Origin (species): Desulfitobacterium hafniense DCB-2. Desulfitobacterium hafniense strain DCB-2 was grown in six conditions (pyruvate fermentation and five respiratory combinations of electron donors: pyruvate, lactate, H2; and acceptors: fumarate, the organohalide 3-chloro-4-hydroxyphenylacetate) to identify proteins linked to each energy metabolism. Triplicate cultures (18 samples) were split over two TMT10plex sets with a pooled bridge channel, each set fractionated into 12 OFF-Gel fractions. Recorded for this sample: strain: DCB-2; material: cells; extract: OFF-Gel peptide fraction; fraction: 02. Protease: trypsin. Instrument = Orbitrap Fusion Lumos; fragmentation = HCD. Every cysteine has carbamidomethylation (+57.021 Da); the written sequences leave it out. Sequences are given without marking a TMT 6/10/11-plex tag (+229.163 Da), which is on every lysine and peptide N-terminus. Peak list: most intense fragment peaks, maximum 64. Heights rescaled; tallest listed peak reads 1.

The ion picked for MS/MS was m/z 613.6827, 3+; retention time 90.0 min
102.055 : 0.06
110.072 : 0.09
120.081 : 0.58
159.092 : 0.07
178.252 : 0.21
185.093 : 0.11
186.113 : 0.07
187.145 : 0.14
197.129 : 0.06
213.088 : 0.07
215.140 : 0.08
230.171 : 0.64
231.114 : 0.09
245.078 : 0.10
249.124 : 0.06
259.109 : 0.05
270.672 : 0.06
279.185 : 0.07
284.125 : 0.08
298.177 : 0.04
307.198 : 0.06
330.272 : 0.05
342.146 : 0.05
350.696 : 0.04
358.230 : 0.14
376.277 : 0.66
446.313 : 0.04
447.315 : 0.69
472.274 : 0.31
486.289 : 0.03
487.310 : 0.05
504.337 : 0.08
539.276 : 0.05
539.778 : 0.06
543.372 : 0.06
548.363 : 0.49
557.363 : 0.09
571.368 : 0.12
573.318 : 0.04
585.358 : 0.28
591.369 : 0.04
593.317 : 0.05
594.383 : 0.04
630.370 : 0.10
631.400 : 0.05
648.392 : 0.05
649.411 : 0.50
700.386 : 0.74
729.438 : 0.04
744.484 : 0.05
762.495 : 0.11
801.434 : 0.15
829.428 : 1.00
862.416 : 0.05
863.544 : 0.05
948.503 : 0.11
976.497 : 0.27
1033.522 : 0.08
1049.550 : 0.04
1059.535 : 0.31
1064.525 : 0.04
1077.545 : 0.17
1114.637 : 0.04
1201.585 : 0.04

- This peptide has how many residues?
  Length: 12 residues.

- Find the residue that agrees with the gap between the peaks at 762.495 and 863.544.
  The residue matching the gap of 101.049 is threonine (T), residue mass 101.048.

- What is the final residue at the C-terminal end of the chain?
  Lysine, K.

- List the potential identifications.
  * QNIDEFTLTTAK (firm, 99%)

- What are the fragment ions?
  - 376.28: y1+
- 447.32: y2+
- 548.36: y3+
- 649.41: y4+
- 762.50: y5+
- 863.54: y6+
- 358.23: b1+
- 472.27: b2+
- 585.36: b3+
- 700.39: b4+
- 829.43: b5+
- 976.50: b6+
- 1077.55: b7+
- 631.40: y4-H2O+
- 744.48: y5-H2O+
- 1059.54: b7-H2O+
- 557.36: a3+
- 801.43: a5+
- 948.50: a6+
- 1049.55: a7+
- 187.15: int. TL-CO
- 197.13: int. TL-H2O
- 215.14: int. TL
- 231.11: int. FT-H2O
- 245.08: int. DE
- 249.12: int. FT
- 102.06: imm(E)
- 120.08: imm(F)
- 230.17: tag ion